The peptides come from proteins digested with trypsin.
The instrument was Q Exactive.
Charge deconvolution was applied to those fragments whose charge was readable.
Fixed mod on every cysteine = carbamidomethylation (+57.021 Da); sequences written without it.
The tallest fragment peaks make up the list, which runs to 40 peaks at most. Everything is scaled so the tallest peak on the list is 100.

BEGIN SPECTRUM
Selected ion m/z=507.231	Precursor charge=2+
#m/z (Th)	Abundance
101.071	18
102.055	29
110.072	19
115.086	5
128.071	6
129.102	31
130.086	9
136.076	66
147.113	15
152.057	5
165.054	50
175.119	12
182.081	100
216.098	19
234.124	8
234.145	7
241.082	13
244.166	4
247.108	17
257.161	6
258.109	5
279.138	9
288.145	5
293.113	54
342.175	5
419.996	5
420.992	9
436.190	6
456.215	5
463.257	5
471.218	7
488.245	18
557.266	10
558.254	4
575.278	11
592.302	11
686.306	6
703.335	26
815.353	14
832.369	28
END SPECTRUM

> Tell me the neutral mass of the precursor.
1012.447 Da, calculated as (m/z − 1.00728) × 2.

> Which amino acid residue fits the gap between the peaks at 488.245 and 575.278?
They sit 87.033 apart, and that matches serine (S) (residue mass 87.032).

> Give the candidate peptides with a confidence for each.
KGSSQSQEY (prob. 99%)

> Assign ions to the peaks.
101.071 = imm Q | 102.055 = imm E | 136.076 = imm Y | 182.081 = y1 | 216.098 = int SQ | 258.109 = int QE | 279.138 = b6-18^2 | 288.145 = b6^2 | 293.113 = y2-18 | 342.175 = b4-18 | 471.218 = b5-17 | 488.245 = b5 | 557.266 = b6-18 | 558.254 = b6-17 | 575.278 = b6 | 686.306 = b7-17 | 703.335 = b7 | 815.353 = b8-17

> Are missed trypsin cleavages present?
The enzyme failed to cut after K1, giving a count of 1.